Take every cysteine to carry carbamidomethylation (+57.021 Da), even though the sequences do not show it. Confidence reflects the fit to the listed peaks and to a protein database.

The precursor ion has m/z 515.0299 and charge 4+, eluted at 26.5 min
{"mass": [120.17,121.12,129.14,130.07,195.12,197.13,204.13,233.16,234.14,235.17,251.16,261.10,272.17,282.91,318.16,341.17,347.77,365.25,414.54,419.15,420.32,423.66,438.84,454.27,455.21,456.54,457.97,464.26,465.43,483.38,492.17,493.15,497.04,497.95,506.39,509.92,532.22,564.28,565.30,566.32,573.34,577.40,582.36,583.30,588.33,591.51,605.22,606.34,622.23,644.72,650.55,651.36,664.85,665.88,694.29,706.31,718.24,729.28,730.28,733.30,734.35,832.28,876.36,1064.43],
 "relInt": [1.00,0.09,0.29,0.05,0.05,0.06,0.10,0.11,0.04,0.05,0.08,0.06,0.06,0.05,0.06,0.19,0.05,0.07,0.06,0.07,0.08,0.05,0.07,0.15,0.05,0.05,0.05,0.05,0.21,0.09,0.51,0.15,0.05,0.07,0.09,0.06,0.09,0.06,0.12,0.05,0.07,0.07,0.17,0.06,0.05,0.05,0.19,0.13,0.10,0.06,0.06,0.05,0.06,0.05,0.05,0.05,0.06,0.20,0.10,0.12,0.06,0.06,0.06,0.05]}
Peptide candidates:
1. GRYDIKIFSTFFQLHGK	99%
PTMs: none | Intensity explained: 60% | Bonds covered: 10 of 16 | Protein match: FACT complex subunit Ssrp1 (Ssrp, Q05344) | Protein's organism: Drosophila melanogaster | Measured neutral mass: 2056.090 Da
Interpreted peaks:
| m/z | ion |
|---|---|
| 120.17 | immonium F |
| 492.17 | b4+ |
| 129.14 | y1-H2O+ |
| 729.28 | y6+ |
| 341.17 | y3+ |
| 605.22 | b5+ |
| 582.36 | y5+ |
| 493.15 | b4+ iso1 |
| 454.27 | y4+ |
| 565.30 | y5-NH3+ |
| 733.30 | b6+ |
| 730.28 | y6+ iso1 |
| 204.13 | y2+ |
| 365.25 | y6++ |
| 438.84 | y7++ |
| 583.30 | y5+ iso1 |
| 876.36 | y7+ |
| 564.28 | y5-H2O+ |
| 734.35 | b6+ iso1 |
| 664.85 | b11++ |
| 197.13 | b2-NH3+ |
| 455.21 | y4+ iso1 |
| 588.33 | b5-NH3+ |
| 591.51 | b10++ |
| 566.32 | y5-NH3+ iso1 |
| 1064.43 | y9+ |

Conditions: Organisms in this study: Drosophila melanogaster and Homo sapiens. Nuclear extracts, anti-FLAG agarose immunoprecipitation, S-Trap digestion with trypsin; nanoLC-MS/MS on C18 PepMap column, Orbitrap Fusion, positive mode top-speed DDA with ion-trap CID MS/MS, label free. The sample: strain: S2. Proteins were proteolysed with trypsin. Measured on Orbitrap Fusion. Low-resolution MS/MS; allow 0.5 m/z on fragment masses.